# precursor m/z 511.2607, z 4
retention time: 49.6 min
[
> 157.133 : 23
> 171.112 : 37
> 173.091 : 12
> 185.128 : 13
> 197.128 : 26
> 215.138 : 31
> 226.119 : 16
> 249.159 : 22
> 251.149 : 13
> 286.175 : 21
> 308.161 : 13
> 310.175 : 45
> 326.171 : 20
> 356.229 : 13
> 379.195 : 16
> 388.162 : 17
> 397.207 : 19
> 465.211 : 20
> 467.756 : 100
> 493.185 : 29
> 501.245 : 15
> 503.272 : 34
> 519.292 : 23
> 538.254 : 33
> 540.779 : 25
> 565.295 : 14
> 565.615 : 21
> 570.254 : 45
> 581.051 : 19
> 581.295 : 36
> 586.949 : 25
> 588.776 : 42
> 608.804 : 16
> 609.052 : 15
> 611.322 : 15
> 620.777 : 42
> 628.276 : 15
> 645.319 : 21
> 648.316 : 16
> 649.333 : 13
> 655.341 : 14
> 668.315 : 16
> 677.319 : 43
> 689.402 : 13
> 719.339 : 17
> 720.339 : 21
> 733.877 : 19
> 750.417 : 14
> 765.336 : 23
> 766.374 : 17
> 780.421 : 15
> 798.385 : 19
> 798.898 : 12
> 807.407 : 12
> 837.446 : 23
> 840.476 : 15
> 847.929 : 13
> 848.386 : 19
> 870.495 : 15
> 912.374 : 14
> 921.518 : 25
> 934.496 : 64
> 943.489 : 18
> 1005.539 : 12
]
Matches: {"VAIYK[+114.0429]LTGAVM[+15.9949]HYGNM[+15.9949]K": "99%"}
Formula: C90H144N24O26S2 | Theoretical neutral mass: 2041.0125 Da | Share of listed intensity explained: 30% | Cleavages seen: 11 of 16 | Protein match: Myosin-4 (Myh4, Q5SX39) | Residues whose order the peaks leave open: G8-V10, G14-K17
Fragment annotation: 171.112 = b2; 465.211 = y4; 519.292 = int(IYK[+114.0429]); 538.254 = y10-CH4SO 2+; 570.254 = y10 2+; 586.949 = y14 3+; 588.776 = y11-CH4SO 2+; 620.777 = y11 2+; 628.276 = y5; 645.319 = y12-CH4SO 2+; 648.316 = y16 3+; 668.315 = y12-H2O 2+; 677.319 = y12 2+; 689.402 = b5; 765.336 = y6; 798.385 = y13 2+; 912.374 = y7

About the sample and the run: Sample species: Mus musculus. Sample details: material: tibialis anterior muscle (pooled); extract: diGly (K-ε-GG) ubiquitin remnant peptide enrichment. Peptides were generated by digestion with trypsin. These are HCD spectra acquired on Orbitrap Fusion Lumos.